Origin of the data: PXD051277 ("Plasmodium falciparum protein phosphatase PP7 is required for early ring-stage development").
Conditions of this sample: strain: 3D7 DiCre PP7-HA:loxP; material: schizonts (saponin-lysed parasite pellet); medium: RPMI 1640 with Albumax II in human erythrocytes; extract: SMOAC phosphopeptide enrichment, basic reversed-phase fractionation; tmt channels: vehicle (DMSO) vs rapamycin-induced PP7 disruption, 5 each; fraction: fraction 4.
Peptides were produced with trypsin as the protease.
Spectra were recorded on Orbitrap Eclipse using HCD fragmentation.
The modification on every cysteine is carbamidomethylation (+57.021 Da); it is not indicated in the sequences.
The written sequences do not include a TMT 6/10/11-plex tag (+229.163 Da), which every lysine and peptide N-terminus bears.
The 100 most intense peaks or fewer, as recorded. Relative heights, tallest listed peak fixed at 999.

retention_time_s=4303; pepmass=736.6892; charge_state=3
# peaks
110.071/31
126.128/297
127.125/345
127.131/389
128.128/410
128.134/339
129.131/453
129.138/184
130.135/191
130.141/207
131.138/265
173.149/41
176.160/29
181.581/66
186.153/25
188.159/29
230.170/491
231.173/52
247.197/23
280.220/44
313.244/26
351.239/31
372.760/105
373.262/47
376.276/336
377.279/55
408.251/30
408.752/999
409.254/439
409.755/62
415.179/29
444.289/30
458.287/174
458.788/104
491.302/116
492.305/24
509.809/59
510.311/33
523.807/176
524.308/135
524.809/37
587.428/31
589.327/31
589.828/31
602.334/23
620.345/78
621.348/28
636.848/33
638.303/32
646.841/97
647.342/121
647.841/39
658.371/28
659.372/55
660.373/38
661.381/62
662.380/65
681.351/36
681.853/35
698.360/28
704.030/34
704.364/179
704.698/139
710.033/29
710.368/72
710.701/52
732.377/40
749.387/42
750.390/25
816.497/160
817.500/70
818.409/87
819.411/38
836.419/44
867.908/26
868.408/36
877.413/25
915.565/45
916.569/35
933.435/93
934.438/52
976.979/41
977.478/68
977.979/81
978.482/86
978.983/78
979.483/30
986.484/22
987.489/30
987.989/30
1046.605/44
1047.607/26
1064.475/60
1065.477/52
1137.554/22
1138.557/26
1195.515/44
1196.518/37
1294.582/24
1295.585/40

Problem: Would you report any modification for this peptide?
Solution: Yes, report phosphorylation on S8.

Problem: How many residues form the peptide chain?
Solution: Its length is 12 residues.

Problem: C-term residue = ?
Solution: Residue: lysine (K).

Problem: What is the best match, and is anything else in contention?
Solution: KNDVMMDS[Phospho]EEDK
Est. probability: 99%

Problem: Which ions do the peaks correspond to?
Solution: reporter ion = 126.128, reporter ion = 127.125, reporter ion = 127.131, reporter ion = 128.128, reporter ion = 128.134, reporter ion = 129.131, reporter ion = 129.138, reporter ion = 130.135, reporter ion = 130.141, reporter ion = 131.138, cleaved tag = 230.170, cleaved tag isotope = 231.173, b2²⁺ = 351.239, y1 = 376.276, y1 isotope = 377.279, b3²⁺ = 408.752, b3²⁺ isotope = 409.254, b3²⁺ 2nd isotope = 409.755, b4²⁺ = 458.287, b4²⁺ isotope = 458.788, y2 = 491.302, y2 isotope = 492.305, b5²⁺ = 523.807, b5²⁺ isotope = 524.308, b5²⁺ 2nd isotope = 524.809, b1 = 587.428, b6²⁺ = 589.327, b6²⁺ isotope = 589.828, y3-H2O = 602.334, y3 = 620.345, y3 isotope = 621.348, b7²⁺ = 646.841, b7²⁺ isotope = 647.342, b7²⁺ 2nd isotope = 647.841, b8-H3PO4²⁺ = 681.351, b8-H3PO4²⁺ isotope = 681.853, parent-H3PO4³⁺ = 704.030, y4 = 749.387, y4 isotope = 750.390, b3 = 816.497, b3 isotope = 817.500, y5-H3PO4 = 818.409, y5-H3PO4 isotope = 819.411, b11-H3PO4²⁺ = 867.908, b11-H3PO4²⁺ isotope = 868.408, b4 = 915.565, b4 isotope = 916.569, y6-H3PO4 = 933.435, y6-H3PO4 isotope = 934.438, b5 = 1046.605, b5 isotope = 1047.607, y7-H3PO4 = 1064.475, y7-H3PO4 isotope = 1065.477, y8-H3PO4 = 1195.515, y8-H3PO4 isotope = 1196.518, y9-H3PO4 = 1294.582

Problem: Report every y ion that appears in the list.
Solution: y1, y2, y3 and y4.